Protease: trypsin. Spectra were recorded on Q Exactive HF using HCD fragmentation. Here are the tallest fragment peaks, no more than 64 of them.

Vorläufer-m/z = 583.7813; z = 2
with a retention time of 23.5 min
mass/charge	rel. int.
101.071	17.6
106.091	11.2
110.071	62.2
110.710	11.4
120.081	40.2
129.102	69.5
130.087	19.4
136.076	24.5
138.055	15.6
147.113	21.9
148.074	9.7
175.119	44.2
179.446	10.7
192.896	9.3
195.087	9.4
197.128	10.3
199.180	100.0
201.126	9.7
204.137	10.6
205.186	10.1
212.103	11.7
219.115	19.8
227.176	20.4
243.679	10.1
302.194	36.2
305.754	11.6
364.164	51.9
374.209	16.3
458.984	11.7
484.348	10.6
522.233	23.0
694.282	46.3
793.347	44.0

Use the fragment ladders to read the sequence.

With m/z 583.7813 and charge 2+, the precursor has a neutral mass of 1165.548 Da.

The y ladder begins at 19.018 (water plus a proton) and is read from the C-terminus:
y1 147.113: +128.095 = K
y2 204.137: +57.024 = G
y3 364.164: +160.027 = C(+57.02)
y5 522.233: +158.069 = perhaps A + S, or G + T (order unknown)
y7 694.282: +172.049 = perhaps D + G (order unknown)
y8 793.347: +99.065 = V
Remaining mass between the last y ion and MH+: 373.21 = an unassigned stretch

Series: b; read from: N-terminus; start: a proton (1.007):
b2 227.176: +226.169 = a mass that would fit L/I + L/I
b3 374.209: +147.033 = M(+15.99)

Reading, N- to C-terminus: (226.169 Da)M[+15.9949]V(172.049 Da)(158.069 Da)C[+57.0215]GK (unresolved stretches are given as masses).

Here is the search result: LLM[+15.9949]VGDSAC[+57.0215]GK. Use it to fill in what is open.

226.169 Da is LL, whose residues add up to 226.168.
172.049 Da is GD, whose residues add up to 172.048.
158.069 Da is SA, whose residues add up to 158.069.
Calculated mass 1165.547 Da; observed 1165.548 Da.

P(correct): 0.99
Fragment matches: y_1-18 129.10 | y_1-17 130.09 | y_1 147.11 | a_2 199.18 | y_2 204.14 | b_2 227.18 | y_3 364.16 | b_3 374.21 | y_5 522.23 | y_7 694.28 | y_8 793.35